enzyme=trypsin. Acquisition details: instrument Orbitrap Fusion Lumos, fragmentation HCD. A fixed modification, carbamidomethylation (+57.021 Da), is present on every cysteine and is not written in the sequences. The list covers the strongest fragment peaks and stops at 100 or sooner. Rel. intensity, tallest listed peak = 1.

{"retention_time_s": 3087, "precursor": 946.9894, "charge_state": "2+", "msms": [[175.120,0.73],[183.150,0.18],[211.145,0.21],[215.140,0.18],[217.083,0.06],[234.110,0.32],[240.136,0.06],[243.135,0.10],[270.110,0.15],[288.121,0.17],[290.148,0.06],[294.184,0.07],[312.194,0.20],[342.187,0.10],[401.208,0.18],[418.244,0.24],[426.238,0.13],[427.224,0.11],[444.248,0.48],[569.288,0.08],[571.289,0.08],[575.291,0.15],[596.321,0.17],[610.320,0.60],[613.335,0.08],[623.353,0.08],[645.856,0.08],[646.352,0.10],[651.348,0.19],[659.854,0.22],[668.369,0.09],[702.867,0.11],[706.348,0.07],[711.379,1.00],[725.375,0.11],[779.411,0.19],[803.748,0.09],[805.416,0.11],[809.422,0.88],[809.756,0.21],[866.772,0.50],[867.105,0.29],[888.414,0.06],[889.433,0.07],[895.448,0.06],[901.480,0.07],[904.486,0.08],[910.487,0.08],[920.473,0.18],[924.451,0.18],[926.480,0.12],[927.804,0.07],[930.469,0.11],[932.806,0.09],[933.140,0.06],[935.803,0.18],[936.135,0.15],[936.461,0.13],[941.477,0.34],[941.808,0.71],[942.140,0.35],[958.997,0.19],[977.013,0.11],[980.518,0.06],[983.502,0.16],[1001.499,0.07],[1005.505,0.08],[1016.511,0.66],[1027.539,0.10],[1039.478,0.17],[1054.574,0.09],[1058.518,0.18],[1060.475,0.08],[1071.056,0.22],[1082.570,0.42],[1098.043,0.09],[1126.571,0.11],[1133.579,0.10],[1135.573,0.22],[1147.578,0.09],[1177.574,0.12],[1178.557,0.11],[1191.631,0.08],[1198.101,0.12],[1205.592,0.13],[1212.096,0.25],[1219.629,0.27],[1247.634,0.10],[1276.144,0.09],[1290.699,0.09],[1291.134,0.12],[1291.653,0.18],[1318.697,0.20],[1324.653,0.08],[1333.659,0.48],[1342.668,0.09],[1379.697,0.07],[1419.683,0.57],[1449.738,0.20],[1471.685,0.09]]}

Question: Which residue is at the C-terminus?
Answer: Asparagine, written N.

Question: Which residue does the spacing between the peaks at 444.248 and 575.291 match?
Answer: They sit 131.043 apart, and that matches methionine (M) (residue mass 131.040).

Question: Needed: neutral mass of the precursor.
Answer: The calculation (m/z − 1.00728) × 2 returns 1891.964 Da.

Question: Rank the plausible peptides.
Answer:
1. ASELLHQFGVHVMPLTN (prob. 99%)

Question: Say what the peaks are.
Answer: 610.320 (b11(2+)), 444.248 (y4), 1082.570 (b10), 234.110 (y2), 1219.629 (b11), 659.854 (b12(2+)), 312.194 (int PLT), 1318.697 (b12), 1449.738 (b13), 651.348 (b6), 779.411 (b7), 401.208 (b4), 288.121 (b3), 983.502 (b9), 575.291 (y5), 270.110 (b3-H2O), 426.238 (y4-H2O), 926.480 (b8), 427.224 (y4-NH3), 725.375 (b13(2+)), 342.187 (int MPL), 1290.699 (a12), 1054.574 (a10), 1191.631 (a11), 623.353 (a6), 910.487 (y8), 1379.697 (y12), 294.184 (int PLT-H2O), 217.083 (y2-NH3)

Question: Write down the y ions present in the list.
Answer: y2, y4, y5, y8 and y12.